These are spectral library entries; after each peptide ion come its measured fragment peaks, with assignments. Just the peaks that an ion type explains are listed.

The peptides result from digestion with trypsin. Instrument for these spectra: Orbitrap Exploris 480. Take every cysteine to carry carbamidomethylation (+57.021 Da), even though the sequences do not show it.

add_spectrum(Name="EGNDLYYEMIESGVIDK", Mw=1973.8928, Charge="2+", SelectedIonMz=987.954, ms2=[(129.102, 4, "y1-H2O"), (136.076, 9, "imm. Y"), (147.113, 7, "y1"), (169.061, 4, "b2-H2O"), (201.124, 4, "int(DL-CO)"), (229.119, 4, "int(DL)"), (244.129, 5, "y2-H2O"), (262.140, 14, "y2"), (283.104, 22, "b3-H2O"), (287.100, 8, "int(GND)"), (293.113, 7, "int(YE)"), (301.114, 4, "b3"), (343.162, 4, "int(NDL)"), (373.169, 4, "int(ESGV)"), (375.224, 15, "y3"), (398.131, 57, "b4-H2O"), (416.141, 18, "b4"), (424.154, 5, "int(YEM)"), (456.177, 6, "int(YYE)"), (474.293, 6, "y4"), (501.231, 14, "a5"), (511.215, 13, "b5-H2O"), (512.198, 7, "b5-NH3"), (529.225, 10, "b5"), (531.315, 16, "y5"), (618.346, 36, "y6"), (674.276, 7, "b6-H2O"), (675.267, 6, "b6-NH3"), (692.288, 6, "b6"), (729.382, 8, "y7-H2O"), (747.389, 31, "y7"), (860.473, 25, "y8"), (991.513, 37, "y9"), (1102.542, 8, "y10-H2O"), (1120.556, 47, "y10"), (1265.610, 4, "y11-H2O"), (1283.618, 100, "y11"), (1446.681, 70, "y12"), (1559.762, 4, "y13")])
Reliability: very strong